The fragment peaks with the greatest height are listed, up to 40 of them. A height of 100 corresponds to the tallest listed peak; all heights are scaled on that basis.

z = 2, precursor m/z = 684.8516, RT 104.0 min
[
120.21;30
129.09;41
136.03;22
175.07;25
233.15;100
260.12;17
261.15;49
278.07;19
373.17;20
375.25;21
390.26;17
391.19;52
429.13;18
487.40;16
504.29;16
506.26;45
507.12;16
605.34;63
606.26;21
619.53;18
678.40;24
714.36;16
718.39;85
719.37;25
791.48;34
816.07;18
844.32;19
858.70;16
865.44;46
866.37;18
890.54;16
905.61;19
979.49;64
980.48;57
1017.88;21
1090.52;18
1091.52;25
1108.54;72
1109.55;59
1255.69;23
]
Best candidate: LFENFLVDICR
Estimated confidence: very high, 99%
Chemical formula: C63H97N15O17S | Theoretical neutral mass: 1367.6908 Da | Matched intensity: 73% | Backbone bonds with an ion: 10 of 10 | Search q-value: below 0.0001 | Taxon: Mus musculus | Precursor neutral mass: 1367.689 Da
Assignments:
  120.21 Imm-F
  175.07 y1
  233.15 a2
  260.12 y2-H2O
  261.15 b2
  278.07 y2
  373.17 y3-H2O
  390.26 b3
  391.19 y3
  504.29 b4
  506.26 y4
  507.12 y4 M+1
  605.34 y5
  606.26 y5 M+1
  619.53 y10-H2O++
  718.39 y6
  719.37 y6 M+1
  865.44 y7
  866.37 y7 M+1
  979.49 y8
  1090.52 y9-H2O
  1091.52 b9
  1108.54 y9
  1109.55 y9 M+1
  1255.69 y10

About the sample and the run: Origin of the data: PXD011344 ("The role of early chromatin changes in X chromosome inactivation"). Derived from Mus musculus. The study examines the order of chromatin and transcription changes during X chromosome loss of activity, induced by doxycycline-driven Xist expression in female mouse embryonic stem cells. To find HDAC3 interaction partners, anti-FLAG immunoprecipitations from endogenously 3xFLAG-tagged HDAC3 cells were compared with untagged parental cells by label-free mass spectrometry, in five replicates each. The sample: strain: TX1072 female embryonic stem cell line or derived clone; material: embryonic stem cell nuclear extract; extract: anti-FLAG immunoprecipitation, on-bead digest. enzyme=trypsin. Precursors were fragmented using HCD; instrument: Orbitrap Fusion. Fragment m/z values are accurate only to about 0.5.